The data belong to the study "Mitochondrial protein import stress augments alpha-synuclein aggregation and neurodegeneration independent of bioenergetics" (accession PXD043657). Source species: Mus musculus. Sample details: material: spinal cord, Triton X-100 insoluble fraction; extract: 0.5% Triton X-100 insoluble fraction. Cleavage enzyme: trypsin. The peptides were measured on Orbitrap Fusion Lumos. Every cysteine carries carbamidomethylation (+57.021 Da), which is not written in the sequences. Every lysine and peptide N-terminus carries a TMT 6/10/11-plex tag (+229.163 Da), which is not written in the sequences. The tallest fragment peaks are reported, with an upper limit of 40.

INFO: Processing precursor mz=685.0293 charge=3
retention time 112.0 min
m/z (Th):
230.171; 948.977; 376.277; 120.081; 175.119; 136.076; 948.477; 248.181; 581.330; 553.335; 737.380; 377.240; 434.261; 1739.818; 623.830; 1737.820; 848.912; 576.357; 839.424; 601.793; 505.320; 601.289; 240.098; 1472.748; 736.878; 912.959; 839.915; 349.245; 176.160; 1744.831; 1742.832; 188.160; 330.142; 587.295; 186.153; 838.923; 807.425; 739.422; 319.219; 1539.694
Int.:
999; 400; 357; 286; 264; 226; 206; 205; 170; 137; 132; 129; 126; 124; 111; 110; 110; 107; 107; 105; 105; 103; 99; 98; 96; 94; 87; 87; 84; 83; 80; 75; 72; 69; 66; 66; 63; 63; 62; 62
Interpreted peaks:
y(1) +K	376.277
y(2) +E	505.320
y(3) +A	576.357
y(4) +Y	739.422
y(9)^2	623.830
y(11) +PE	1472.748
y(11)^2	736.878
y(13)^2 +GF	838.923
b(1) +F	377.240
b(2) +G	434.261
b(3) +F	581.330
b(5) +PE	807.425
a(1)	349.245
a(3)	553.335
Imm-F	120.081
Imm-Y	136.076
whole tag	230.171
y(11)^2+i	737.380
y(13)^2+i	839.424
Peptide matches: {"FGFPEGSVELYAEK plus a sodium ion in place of a proton (+21.982 Da), site not determined": 0.90}
From protein: Small ribosomal subunit protein uS3 (Rps3, P62908)
Location: 77-90